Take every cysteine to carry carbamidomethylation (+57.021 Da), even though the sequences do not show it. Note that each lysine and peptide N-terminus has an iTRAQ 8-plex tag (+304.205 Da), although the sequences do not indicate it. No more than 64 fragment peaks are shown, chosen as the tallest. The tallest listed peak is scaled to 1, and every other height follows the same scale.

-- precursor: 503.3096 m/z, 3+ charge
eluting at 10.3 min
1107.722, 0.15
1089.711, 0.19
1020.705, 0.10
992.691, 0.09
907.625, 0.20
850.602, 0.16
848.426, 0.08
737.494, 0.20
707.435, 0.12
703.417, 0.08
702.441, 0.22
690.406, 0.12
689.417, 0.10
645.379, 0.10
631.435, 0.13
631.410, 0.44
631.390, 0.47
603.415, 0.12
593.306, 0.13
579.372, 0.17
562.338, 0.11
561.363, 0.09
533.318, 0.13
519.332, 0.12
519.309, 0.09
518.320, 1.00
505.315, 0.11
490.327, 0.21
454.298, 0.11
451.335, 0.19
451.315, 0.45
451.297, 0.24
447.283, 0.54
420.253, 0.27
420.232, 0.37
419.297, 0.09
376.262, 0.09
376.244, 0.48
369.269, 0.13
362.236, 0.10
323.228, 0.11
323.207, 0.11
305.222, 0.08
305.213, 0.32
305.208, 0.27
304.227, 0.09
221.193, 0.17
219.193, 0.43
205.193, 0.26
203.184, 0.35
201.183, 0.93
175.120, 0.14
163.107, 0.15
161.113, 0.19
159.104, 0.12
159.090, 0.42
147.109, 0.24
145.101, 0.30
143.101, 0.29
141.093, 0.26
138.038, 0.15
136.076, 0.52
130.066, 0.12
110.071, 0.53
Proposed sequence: AAALAVQQK (confidence 0.99)
Share of listed intensity explained: 29% | Cleavages seen: 8 of 8 | Neutral mass: 1506.907 Da
Assigned peaks:
- y1, 451.32
- y2, 579.37
- y3, 707.44
- b1, 376.24
- b2, 447.28
- b3, 518.32
- b4, 631.41
- b5, 702.44
- y2-H2O, 561.36
- y3-H2O, 689.42
- y3-NH3, 690.41
- a3, 490.33
- whole tag, 305.21

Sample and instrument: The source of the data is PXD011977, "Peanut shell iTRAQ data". Sample from Arachis hypogaea. Proteolytic enzyme: trypsin. Note that the instrument was TripleTOF 5600.